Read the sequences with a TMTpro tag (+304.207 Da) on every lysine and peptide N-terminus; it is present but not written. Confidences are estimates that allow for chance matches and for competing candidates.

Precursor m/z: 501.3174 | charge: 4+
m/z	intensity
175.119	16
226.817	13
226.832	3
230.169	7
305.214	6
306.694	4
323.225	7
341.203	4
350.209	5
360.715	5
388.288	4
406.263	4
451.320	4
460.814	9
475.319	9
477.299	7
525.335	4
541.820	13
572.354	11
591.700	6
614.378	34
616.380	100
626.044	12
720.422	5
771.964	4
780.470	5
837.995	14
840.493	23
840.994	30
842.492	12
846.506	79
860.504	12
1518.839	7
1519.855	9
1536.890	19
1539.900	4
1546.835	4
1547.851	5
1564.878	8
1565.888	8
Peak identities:
175.119	y1
305.214	intact tag
460.814	y5 2+
477.299	b3 2+
525.335	y6 2+
541.820	b4 2+
572.354	b7 3+
Shortlist: {"SKEELSKIR": "very likely, 90%"}
Modified residues: only the fixed ones; Mass error: +0.0 ppm; Bonds covered: 4 of 8; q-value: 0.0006; Stretches of unproven order: S1-E3, L5-K7

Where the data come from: The digest was prepared with trypsin. Instrument for these spectra: Orbitrap Fusion Lumos.